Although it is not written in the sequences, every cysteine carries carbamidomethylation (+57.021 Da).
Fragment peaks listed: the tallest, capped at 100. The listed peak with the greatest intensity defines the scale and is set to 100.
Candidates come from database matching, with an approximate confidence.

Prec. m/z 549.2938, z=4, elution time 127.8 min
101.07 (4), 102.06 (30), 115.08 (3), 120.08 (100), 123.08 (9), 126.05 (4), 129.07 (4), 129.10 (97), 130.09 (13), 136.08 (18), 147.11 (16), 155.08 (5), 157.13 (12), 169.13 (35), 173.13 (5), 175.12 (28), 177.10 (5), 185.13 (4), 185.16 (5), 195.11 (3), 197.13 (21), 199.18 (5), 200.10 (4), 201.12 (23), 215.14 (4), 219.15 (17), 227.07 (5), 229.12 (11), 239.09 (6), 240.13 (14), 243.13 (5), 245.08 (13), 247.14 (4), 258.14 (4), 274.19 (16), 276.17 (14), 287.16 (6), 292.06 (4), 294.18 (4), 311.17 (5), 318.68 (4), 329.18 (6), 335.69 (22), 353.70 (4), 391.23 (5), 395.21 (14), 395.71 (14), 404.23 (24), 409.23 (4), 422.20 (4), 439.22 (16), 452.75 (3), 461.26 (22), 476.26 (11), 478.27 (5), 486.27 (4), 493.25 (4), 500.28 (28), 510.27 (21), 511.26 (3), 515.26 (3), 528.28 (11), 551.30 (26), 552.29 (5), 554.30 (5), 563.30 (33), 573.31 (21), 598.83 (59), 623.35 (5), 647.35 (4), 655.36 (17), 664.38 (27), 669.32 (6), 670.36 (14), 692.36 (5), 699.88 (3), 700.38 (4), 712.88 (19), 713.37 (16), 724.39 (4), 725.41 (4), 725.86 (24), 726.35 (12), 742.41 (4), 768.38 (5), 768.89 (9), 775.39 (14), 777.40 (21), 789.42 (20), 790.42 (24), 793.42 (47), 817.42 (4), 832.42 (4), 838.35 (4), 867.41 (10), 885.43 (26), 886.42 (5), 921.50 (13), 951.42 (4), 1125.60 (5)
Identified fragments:
175.12	y1 +R
276.17	y2 +T
404.23	y3 +Q
551.30	y4 +F
664.38	y5 +L
793.42	y6 +E
921.50	y7 +K
461.26	y7 2+
1125.60	y9 +GF
563.30	y9 2+
598.83	y10 2+ +A
655.36	y11 2+ +L
712.88	y12 2+ +D
777.40	y13 2+ +E
258.14	b2 +EK
329.18	b3 +A
528.28	b5 +QA
885.43	b8 +LED
647.35	y5-NH3
452.75	y7-NH3 2+
554.30	y9-H2O 2+
768.38	y13-H2O 2+
768.89	y13-NH3 2+
240.13	b2-H2O
311.17	b3-H2O
439.22	b4-H2O
510.27	b5-H2O
511.26	b5-NH3
623.35	b6-H2O
867.41	b8-H2O
692.36	b13-H2O 2+
102.06	a1
500.28	a5
129.07	internal AG
157.13	internal AL-CO
185.13	internal AL
200.10	internal AQ
201.12	internal DL-CO
215.14	internal LE-CO
227.07	internal ED-H2O
229.12	internal DL
243.13	internal LE
245.08	internal ED
101.07	Q immonium
120.08	F immonium
Call: EKAQALEDLAGFKELFQTR (confidence 0.99)
PTMs: none | Theoretical neutral mass: 2193.1430 Da | Explained intensity: 56% | Cleavages seen: 15 of 18 | From protein: Proliferation marker protein Ki-67 (MKI67, P46013) | Residues: 1580-1598 | Organism: Homo sapiens | Observed mass: 2193.146 Da | Order not shown by the fragments: E1-K2, Q4-A5, G11-F12

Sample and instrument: The sample comes from Homo sapiens. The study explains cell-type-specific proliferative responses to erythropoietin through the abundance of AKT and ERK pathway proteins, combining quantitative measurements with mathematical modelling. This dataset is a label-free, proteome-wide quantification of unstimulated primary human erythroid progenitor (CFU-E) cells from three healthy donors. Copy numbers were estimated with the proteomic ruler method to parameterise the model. Sample conditions: strain: primary erythroid progenitor (CFU-E) cells; material: whole cell lysate; clinical group: healthy donor; treatment: unstimulated, growth factor deprived; method: label-free LC-MS/MS, Q Exactive. Protein digestion was performed with trypsin. Peptide fragmentation: HCD.